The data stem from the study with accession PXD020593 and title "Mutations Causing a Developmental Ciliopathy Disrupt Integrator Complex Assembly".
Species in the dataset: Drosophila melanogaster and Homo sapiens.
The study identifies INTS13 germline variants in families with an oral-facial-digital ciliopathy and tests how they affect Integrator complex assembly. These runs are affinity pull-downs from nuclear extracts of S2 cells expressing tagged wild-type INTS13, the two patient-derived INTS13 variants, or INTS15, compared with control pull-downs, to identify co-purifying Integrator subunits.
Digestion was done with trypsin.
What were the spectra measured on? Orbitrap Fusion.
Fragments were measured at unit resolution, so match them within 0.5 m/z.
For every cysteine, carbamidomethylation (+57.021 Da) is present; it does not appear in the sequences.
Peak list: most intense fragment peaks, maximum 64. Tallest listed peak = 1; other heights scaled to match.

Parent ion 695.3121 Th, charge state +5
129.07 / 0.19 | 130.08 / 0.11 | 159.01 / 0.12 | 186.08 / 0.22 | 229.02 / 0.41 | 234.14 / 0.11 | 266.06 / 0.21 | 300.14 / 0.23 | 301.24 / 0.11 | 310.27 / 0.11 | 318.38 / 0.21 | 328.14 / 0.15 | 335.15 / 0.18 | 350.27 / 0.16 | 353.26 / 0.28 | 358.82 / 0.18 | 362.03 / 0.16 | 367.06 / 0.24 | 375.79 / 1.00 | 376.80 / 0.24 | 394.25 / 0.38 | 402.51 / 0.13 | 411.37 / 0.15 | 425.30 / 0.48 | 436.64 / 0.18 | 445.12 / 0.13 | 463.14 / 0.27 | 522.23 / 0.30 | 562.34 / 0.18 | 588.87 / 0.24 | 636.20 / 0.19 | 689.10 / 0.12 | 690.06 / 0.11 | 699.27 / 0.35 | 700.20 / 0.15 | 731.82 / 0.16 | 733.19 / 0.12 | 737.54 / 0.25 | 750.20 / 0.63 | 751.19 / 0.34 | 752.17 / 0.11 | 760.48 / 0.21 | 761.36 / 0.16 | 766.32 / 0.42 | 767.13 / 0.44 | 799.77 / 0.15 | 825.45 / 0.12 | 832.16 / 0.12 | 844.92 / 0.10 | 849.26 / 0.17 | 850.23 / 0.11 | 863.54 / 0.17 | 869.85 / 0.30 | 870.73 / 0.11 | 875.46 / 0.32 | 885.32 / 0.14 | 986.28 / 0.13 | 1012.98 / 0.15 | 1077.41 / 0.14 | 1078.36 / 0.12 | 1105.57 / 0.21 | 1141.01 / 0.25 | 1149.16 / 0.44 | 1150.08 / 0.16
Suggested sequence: HQQQNNVGGNVSGGAGHSNGNNDENTWHVQTSK
Confidence: 99%
Modified residues: none; Theoretical neutral mass: 3471.5285 Da; Error: -1.3 ppm; Explained intensity: 57%; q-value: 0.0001; Observed mass: 3471.524 Da; Order not shown by the fragments: H1-Q2, G8-N10, G13-A15, G16-N25, S32-K33
Interpreted peaks: 234.14 y2; 335.15 y3; 463.14 y4; 562.34 y5; 699.27 y6; 350.27 y6(2+); 885.32 y7; 986.28 y8; 1012.98 y18(2+); 1105.57 y21(2+); 737.54 y21(3+); 1149.16 y22(2+); 766.32 y22(3+); 875.46 y26(3+); 266.06 b2; 394.25 b3; 522.23 b4; 636.20 b5; 750.20 b6; 375.79 b6(2+); 849.26 b7; 425.30 b7(2+); 1077.41 b10; 588.87 b11(2+); 445.12 y4-H2O; 733.19 b6-NH3; 159.01 imm. W; 700.20 y6 isotope; 751.19 b6 isotope; 850.23 b7 isotope; 1078.36 b10 isotope